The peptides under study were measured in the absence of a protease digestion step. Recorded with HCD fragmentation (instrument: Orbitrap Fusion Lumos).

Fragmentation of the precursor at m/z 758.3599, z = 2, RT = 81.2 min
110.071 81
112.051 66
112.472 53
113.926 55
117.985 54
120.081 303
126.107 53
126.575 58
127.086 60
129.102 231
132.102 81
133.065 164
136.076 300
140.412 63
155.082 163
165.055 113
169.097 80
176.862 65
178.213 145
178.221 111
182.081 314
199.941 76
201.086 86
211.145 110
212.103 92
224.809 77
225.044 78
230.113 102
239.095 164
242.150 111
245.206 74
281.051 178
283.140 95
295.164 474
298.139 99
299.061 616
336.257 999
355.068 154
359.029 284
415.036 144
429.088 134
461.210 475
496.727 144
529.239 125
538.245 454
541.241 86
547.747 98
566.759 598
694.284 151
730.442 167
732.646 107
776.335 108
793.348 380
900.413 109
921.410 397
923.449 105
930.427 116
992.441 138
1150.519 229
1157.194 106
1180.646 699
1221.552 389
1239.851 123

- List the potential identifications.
  YPFDNGVQATGALY (confident)

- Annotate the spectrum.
  120.08	imm. F
136.08	imm. Y
182.08	y1
212.10	int ATG-H2O
230.11	int ATG
242.15	int GAL
295.16	y2
694.28	b6
793.35	b7
921.41	b8
992.44	b9
1150.52	b11
1221.55	b12

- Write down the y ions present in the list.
  y1 and y2.

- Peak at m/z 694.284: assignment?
  The signal at m/z 694.284 corresponds to b6, namely the first 6 residues (YPFDNG), charge 1+.